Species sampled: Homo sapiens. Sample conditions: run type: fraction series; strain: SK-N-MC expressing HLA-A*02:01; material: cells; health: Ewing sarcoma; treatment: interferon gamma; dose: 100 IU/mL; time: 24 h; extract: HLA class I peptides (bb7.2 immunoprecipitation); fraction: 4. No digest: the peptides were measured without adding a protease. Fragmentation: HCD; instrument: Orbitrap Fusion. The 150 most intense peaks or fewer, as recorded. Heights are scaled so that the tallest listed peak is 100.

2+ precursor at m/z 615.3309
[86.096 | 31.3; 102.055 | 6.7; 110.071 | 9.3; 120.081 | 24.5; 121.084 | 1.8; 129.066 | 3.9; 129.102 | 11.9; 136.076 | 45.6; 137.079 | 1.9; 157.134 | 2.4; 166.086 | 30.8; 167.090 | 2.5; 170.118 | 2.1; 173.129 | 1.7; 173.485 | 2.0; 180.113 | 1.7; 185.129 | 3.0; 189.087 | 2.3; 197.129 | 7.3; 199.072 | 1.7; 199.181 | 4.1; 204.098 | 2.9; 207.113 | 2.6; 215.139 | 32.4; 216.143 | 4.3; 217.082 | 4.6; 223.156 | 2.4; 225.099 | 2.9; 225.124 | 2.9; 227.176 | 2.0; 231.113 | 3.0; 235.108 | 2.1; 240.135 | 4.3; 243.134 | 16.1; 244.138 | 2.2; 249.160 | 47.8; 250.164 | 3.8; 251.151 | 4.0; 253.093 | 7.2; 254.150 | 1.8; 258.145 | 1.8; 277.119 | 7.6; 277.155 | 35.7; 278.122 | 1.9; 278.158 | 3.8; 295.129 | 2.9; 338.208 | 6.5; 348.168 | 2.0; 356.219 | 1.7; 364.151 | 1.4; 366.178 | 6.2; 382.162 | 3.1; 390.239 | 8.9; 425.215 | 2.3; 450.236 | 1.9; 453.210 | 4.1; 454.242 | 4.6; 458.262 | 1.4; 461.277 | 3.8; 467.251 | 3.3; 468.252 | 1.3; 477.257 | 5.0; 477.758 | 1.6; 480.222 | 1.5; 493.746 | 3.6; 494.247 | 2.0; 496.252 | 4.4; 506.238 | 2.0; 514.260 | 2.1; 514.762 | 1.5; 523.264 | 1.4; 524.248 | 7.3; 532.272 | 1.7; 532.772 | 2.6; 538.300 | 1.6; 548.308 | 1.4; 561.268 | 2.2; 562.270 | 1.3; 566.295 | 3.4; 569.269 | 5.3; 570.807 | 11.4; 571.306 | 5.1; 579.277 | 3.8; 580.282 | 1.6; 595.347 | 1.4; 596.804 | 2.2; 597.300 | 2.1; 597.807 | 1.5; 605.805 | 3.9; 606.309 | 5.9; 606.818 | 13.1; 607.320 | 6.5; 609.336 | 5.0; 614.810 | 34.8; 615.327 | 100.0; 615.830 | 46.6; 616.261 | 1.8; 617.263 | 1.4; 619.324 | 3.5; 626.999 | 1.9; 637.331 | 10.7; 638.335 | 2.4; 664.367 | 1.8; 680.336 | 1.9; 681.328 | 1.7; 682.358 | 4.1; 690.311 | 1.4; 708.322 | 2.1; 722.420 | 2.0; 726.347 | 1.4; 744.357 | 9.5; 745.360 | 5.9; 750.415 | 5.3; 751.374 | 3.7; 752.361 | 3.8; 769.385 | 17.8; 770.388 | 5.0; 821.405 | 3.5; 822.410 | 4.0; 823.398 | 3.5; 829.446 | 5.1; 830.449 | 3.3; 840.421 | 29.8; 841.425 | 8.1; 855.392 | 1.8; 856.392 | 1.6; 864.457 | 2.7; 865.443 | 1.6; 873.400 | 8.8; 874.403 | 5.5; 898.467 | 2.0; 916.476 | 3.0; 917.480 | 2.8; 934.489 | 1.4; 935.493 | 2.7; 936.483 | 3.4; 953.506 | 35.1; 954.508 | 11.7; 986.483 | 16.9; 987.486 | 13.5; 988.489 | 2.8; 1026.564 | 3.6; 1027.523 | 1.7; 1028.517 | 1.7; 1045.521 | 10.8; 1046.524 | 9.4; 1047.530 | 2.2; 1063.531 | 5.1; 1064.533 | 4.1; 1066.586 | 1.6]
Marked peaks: 204.098 y2, 454.242 y4, 569.269 y5, 682.358 y6, 769.385 y7, 840.421 y8, 953.506 y9, 477.257 y9++, 1066.586 y10, 277.155 b2, 390.239 b3, 461.277 b4, 548.308 b5, 1026.564 b9, 570.807 b10++, 751.374 y7-H2O, 752.361 y7-NH3, 822.410 y8-H2O, 823.398 y8-NH3, 935.493 y9-H2O, 936.483 y9-NH3, 249.160 a2, 606.818 parent-NH3++, 615.327 parent++, 157.134 IA-CO internal, 185.129 IA internal, 199.181 LI-CO internal, 223.156 HL-CO internal, 225.099 DH-CO internal, 227.176 LI internal, 251.151 HL internal, 253.093 DH internal, 366.178 IDH internal, 453.210 SIDH internal, 480.222 DHLN internal, 86.096 Imm-L/I, 110.071 Imm-H, 136.076 Imm-Y, 137.079 Imm-Y M+1, 250.164 a2 M+1, 278.158 b2 M+1, 477.758 y9++ M+1, 571.306 b10++ M+1, 607.320 parent-NH3++ M+1, 615.830 parent++ M+1, 770.388 y7 M+1, 841.425 y8 M+1, 954.508 y9 M+1
Interpretation: YLIASIDHLNA
Confidence in the match: 99%
Molecular formula: C56H88N14O17
Precursor mass error: +1.7 ppm
Cleavages seen: 9 of 10
Protein: Origin recognition complex subunit 2 (ORC2, Q13416)
Location: 419-429
Observed mass: 1228.647 Da